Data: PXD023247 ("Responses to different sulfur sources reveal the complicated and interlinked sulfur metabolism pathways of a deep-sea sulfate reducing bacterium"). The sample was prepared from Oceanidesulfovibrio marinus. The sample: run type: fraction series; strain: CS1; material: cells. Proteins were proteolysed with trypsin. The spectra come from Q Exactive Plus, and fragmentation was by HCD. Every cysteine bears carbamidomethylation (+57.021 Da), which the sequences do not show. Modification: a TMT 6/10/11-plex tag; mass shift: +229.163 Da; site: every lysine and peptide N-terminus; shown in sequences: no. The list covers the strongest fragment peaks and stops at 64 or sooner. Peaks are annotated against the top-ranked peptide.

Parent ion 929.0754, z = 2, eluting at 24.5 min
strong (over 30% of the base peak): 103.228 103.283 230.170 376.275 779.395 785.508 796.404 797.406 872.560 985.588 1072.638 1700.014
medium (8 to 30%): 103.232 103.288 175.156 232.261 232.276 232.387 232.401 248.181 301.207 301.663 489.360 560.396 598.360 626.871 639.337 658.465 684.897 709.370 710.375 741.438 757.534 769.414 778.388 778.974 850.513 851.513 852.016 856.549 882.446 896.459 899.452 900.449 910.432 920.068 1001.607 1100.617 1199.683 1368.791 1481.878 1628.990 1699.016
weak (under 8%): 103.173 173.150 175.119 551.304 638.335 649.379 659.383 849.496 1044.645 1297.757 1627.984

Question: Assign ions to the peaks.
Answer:
376.28  y1 +K
489.36  y2 +I
560.40  y3 +A
785.51  y5 +PQ
856.55  y6 +A
985.59  y7 +E
1100.62  y8 +D
1199.68  y9 +V
778.97  y10^2 +K
301.21  b1 +A
658.47  b2 +K
757.53  b3 +V
872.56  b4 +D
1001.61  b5 +E
1072.64  b6 +A
1297.76  b8 +PQ
649.38  b8^2
1368.79  b9 +A
684.90  b9^2
1481.88  b10 +I
741.44  b10^2
1044.65  a6
920.07  precursor-18^2
230.17  cleaved tag

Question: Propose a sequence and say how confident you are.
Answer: AKVDEAPQAIK - confident

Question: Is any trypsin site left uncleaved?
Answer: 1 skipped, after K2.

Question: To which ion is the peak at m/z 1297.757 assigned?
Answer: Ion: b8. m/z: 1297.757. Corresponds to the first 8 residues (AKVDEAPQ), charge 1+.

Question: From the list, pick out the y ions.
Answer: y1, y2, y3, y5, y6, y7, y8, y9 and y10.